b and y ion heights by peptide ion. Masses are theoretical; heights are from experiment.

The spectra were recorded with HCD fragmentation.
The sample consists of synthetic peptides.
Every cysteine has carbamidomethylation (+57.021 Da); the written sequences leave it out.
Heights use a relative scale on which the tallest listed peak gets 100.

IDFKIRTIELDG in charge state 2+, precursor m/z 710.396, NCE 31
191.066 39 y2
229.118 53 b2
304.150 16 y3
376.187 9 b3
387.237 2 b6^2
433.193 6 y4
437.761 5 b7^2
494.303 7 b8^2
504.282 6 b4
522.806 11 y9^2
546.277 1 y5
558.824 100 b9^2
596.340 62 y10^2
615.366 30 b10^2
617.366 8 b5
653.854 29 y11^2
672.880 65 b11^2
773.467 6 b6
803.426 26 y7
874.515 7 b7
916.510 44 y8
987.599 14 b8
1044.605 19 y9
1116.641 42 b9
1191.673 16 y10
1229.725 9 b10
1306.700 9 y11

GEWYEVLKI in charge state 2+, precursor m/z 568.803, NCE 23
132.102 25 y1
187.071 39 b2
260.197 67 y2
373.151 31 b3
373.281 17 y3
472.349 11 y4
475.771 75 y7^2
540.292 17 y8^2
601.392 41 y5
764.325 28 b6
764.455 67 y6
877.409 55 b7
950.535 100 y7

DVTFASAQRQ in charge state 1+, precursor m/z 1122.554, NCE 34
147.076 11 y1
215.103 17 b2
303.178 13 y2
316.150 41 b3
431.236 8 y3
463.219 15 b4
502.273 13 y4
534.256 23 b5
589.305 11 y5
621.288 13 b6
660.342 9 y6
692.325 5 b7
807.411 10 y7
820.384 3 b8
908.458 6 y8
976.485 39 b9
1007.527 100 y9

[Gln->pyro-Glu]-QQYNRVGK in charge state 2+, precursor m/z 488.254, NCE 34
147.113 38 y1
204.134 77 y2
240.098 82 b2
287.177 6 y5^2
303.203 22 y3
337.156 15 b5^2
368.709 53 y6^2
403.161 13 b3
432.738 3 y7^2
459.304 42 y4
517.204 3 b4
573.347 100 y5
673.305 75 b5
736.410 90 y6
772.374 26 b6
829.395 37 b7

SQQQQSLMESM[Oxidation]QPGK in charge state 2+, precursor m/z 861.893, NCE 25
147.113 3 y1
204.134 4 y2
216.098 25 b2
301.187 100 y3
344.156 27 b3
429.246 12 y4
472.215 27 b4
576.281 6 y5
600.274 23 b5
663.313 44 y6
687.306 12 b6
754.348 40 y13^2
792.356 44 y7
800.390 12 b7
923.396 68 y8
931.430 5 b8
1036.480 31 y9
1060.473 16 b9
1123.512 74 y10
1251.571 45 y11
1379.629 28 y12
1422.599 23 b12
1507.688 12 y13

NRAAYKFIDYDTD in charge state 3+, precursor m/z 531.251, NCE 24
134.045 45 y1
235.092 29 y2
271.151 2 b2
342.188 2 b3
350.119 2 y3
352.696 2 b6^2
413.226 6 b4
426.230 8 b7^2
482.772 16 b8^2
540.285 34 b9^2
576.289 18 b5
621.817 16 b10^2
679.330 100 b11^2
704.384 7 b6
729.854 22 b12^2
851.452 2 b7
964.536 2 b8

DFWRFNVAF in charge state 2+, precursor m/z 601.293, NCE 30
166.086 100 y1
237.123 51 y2
263.103 11 b2
433.701 25 b6^2
483.235 21 b7^2
605.283 16 b4
752.352 13 b5
753.404 8 y6
866.394 98 b6
939.484 19 y7
965.463 89 b7
1036.500 52 b8